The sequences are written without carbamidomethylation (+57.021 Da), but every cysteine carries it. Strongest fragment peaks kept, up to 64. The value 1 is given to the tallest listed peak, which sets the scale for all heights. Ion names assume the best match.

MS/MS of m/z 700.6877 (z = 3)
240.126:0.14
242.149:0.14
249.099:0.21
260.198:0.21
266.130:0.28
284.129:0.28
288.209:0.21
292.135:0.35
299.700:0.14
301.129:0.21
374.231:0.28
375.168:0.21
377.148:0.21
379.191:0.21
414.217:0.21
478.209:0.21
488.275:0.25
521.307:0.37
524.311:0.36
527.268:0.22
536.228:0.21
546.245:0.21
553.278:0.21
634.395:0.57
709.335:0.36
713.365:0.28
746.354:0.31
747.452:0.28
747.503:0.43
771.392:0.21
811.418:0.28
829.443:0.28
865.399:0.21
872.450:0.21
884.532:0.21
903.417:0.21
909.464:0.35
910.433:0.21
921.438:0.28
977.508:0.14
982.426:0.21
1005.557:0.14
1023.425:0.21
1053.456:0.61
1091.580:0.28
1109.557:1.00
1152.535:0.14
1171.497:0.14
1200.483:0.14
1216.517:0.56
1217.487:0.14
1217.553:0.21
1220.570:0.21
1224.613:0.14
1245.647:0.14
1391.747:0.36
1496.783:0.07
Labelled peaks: 260.198 y(2); 521.307 y(4); 634.395 y(5); 884.532 y(7); 524.311 y(8)++; 1391.747 y(11); 709.335 b(6); 1053.456 b(9); 1216.517 b(10); 414.217 YHI internal
Possible sequences:
- SDIQHQTQDYHILFNIK | 90%
Modifications: none; Chemical formula: C94H142N26O29; Precursor error: -1.1 ppm; Matched intensity: 26%; Bonds covered: 6 of 16; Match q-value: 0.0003; Precursor neutral mass: 2099.041 Da

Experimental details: The sample was prepared from Oncorhynchus mykiss. Sample conditions: material: posterior intestinal mucosa; treatment: Yersinia ruckeri biotype 1 (CSF007-82) bath exposure; time: 3 days post exposure; extract: FASP tryptic digest. Digestion was done with trypsin. MS instrument: TripleTOF 5600.